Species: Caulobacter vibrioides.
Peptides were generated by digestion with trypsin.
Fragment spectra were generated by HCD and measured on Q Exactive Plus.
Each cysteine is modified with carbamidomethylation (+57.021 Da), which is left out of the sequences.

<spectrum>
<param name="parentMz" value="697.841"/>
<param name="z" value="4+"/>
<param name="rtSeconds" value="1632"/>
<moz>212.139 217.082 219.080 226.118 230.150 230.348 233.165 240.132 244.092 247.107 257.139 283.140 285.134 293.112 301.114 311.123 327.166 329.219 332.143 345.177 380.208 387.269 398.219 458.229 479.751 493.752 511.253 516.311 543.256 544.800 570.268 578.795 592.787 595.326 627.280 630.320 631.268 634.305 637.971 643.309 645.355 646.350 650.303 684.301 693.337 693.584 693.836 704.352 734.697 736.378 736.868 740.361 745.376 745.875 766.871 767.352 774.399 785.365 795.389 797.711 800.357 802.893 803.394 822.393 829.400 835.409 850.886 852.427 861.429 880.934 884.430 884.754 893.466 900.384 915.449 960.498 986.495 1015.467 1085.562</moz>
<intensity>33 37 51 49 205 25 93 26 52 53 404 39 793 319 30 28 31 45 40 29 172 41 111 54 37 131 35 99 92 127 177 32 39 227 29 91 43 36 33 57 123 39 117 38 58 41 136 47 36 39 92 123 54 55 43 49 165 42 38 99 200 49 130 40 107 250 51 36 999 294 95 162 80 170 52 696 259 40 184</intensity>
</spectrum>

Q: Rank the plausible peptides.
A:
* HFLGDGGTDKGVDQGDTKVSEEELVR (confident)

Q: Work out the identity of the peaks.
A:
861.429 → y7
285.134 → b2
960.498 → y8
257.139 → a2
880.934 → y16 2+
835.409 → y24 3+
595.326 → y10 2+
230.150 → internal-TK
800.357 → b16 2+
570.268 → b5
380.208 → b3-H2O
900.384 → b9
774.399 → y6
544.800 → y9 2+
645.355 → y5
740.361 → y21 3+
650.303 → b13 2+
398.219 → b3
516.311 → y4
797.711 → y23 3+
884.430 → y25 3+
736.868 → y13-NH3 2+
543.256 → b11 2+
630.320 → y17 3+
693.337 → precursor-H2O 4+
643.309 → b19 3+
745.875 → y13 2+ M+1
745.376 → y13 2+
244.092 → internal-DQ
850.886 → b17 2+
802.893 → y14 2+
767.352 → b8-H2O
329.219 → internal-TKV
785.365 → b8
387.269 → y3
693.584 → precursor-NH3 4+
736.378 → y13-H2O 2+
592.787 → b12 2+
684.301 → b7
217.082 → internal-TD
852.427 → y15 2+
212.139 → internal-TK-H2O
327.166 → internal-TDK-H2O
301.114 → internal-DQG
627.280 → b6
345.177 → internal-TDK

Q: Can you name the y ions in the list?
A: y3, y4, y5, y6, y7, y8, y9, y10, y13, y14, y15, y16, y17, y21, y23, y24 and y25.

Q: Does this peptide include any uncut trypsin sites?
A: 2 skipped, after K10 and K18.